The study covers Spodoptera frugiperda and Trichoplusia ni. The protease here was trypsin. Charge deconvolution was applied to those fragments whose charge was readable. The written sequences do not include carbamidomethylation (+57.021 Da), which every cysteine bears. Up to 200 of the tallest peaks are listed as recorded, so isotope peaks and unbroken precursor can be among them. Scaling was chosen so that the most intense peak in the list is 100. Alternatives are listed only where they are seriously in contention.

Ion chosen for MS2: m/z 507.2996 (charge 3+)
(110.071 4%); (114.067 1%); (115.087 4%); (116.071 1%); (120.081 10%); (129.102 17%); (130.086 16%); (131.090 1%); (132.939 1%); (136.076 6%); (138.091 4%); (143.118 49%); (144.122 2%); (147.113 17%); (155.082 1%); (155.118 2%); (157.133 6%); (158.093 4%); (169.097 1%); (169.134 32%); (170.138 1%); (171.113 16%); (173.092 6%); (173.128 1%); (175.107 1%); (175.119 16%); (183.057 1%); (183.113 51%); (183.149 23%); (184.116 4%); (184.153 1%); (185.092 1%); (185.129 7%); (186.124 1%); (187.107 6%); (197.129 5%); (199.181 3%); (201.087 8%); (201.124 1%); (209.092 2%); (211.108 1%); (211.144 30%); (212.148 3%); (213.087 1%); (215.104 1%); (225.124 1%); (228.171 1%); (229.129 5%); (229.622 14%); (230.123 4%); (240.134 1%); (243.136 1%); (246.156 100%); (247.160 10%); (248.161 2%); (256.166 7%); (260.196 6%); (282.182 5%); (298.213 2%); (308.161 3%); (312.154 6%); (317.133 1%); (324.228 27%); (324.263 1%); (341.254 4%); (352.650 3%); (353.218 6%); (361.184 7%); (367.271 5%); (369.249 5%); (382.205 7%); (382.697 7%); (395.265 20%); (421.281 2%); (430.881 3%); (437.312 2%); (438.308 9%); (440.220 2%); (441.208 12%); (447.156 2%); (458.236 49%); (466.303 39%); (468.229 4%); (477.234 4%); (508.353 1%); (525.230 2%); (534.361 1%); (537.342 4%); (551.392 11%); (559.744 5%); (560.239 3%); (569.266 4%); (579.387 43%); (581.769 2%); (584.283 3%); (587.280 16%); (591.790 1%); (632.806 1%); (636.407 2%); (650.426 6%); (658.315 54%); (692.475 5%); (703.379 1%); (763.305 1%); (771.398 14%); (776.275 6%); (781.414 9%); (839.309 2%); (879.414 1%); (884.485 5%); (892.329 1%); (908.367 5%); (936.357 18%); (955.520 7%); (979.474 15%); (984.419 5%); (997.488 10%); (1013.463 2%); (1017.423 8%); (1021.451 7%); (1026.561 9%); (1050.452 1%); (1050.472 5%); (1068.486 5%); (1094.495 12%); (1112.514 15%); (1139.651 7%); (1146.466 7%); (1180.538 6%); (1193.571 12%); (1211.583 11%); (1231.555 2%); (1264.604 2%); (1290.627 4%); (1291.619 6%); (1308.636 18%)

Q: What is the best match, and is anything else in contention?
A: AVPLLAALIAEPDAR (confident, 99%)

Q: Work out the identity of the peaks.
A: 143.118 is a2, 144.122 is a2 isotope, 158.093 is y1-NH3, 171.113 is b2, 175.119 is y1, 229.129 is y2-NH3, 229.622 is y4^2+, 230.123 is y4^2+ isotope, 246.156 is y2, 247.160 is y2 isotope, 248.161 is y2 2nd isotope, 256.166 is internal LAA, 298.213 is internal LLA, 324.228 is internal PLL, 361.184 is y3, 369.249 is internal LLAA, 395.265 is internal PLLA, 440.220 is y4-H2O, 441.208 is y4-NH3, 458.236 is y4, 466.303 is internal PLLAA, 569.266 is y5-H2O, 579.387 is internal PLLAAL, 587.280 is y5, 636.407 is b7, 658.315 is y6, 771.398 is y7, 884.485 is y8, 955.520 is y9, 1026.561 is y10, 1139.651 is y11

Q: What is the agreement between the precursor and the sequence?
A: The theoretical value, m/z 507.2996, yields a relative error of 0.0 ppm.